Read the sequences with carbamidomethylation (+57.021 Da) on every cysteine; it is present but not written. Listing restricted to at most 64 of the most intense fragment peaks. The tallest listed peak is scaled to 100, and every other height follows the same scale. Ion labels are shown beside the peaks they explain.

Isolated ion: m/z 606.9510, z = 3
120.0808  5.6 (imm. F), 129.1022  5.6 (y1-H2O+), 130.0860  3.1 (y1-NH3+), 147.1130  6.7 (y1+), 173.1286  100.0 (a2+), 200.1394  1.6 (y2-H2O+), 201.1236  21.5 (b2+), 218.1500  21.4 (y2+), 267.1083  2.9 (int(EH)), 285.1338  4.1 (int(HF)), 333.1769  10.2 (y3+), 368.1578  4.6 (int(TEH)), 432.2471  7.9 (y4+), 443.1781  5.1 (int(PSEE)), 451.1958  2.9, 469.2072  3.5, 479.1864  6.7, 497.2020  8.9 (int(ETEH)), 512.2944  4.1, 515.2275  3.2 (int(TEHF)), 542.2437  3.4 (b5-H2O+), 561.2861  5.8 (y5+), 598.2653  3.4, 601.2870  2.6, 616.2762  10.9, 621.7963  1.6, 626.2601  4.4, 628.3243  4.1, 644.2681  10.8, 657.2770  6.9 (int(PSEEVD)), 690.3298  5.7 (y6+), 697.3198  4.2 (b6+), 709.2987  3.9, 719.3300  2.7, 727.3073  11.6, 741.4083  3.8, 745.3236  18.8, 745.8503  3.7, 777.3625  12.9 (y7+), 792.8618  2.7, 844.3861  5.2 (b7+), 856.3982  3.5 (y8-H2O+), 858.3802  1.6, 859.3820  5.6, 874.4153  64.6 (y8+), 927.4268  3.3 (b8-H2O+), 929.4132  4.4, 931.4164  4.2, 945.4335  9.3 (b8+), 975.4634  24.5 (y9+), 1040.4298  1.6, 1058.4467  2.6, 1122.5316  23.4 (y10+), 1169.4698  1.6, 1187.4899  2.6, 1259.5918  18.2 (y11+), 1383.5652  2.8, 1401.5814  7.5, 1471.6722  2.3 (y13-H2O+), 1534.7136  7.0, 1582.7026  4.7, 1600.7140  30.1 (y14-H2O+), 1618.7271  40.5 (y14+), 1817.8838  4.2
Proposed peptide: SLETEHFTPSEEVDAK (prob. 99%)
Molecular formula: C78H119N19O31
Calculated mass: 1817.8319 Da
Error: -0.4 ppm
Matched intensity: 76%
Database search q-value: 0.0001
Observed mass: 1817.831 Da
Stretches of unproven order: S1-L2, E3-E5

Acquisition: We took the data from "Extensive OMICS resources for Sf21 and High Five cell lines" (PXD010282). The study's record names Spodoptera frugiperda and Trichoplusia ni. Experimental condition: strain: High Five; material: cells; extract: tryptic peptides, high pH reversed-phase prefractionated; method: MaxQuant Andromeda peak list, HCD FTMS. The proteins underwent trypsin digestion. Fragments with a clear isotope pattern were recalculated as singly charged ions.